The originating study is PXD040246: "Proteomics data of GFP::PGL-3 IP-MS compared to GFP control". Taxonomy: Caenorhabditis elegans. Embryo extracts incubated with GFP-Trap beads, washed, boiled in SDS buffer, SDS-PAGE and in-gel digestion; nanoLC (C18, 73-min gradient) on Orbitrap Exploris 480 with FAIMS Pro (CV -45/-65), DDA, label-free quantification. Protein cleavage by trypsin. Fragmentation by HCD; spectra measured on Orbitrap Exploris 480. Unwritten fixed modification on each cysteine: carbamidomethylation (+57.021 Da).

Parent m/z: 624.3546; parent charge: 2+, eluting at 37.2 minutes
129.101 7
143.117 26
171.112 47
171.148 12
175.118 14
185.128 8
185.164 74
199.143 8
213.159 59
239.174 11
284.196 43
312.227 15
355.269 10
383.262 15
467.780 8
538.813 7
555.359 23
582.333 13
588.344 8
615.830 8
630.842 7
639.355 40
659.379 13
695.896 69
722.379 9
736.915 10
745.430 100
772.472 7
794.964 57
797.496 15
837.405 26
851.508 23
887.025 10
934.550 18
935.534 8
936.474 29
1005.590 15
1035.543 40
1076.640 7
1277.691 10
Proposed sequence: VIVVDNGTGFVK
Conf.: 90%
PTMs: none | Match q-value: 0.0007 | From protein: Actin-related protein 2 (arx-2, P53489) | Precursor neutral mass: 1246.695 Da
Ion assignments:
185.164	a2
213.159	b2
1035.543	y10
936.474	y9
837.405	y8
312.227	b3
722.379	y7
129.101	y1-H2O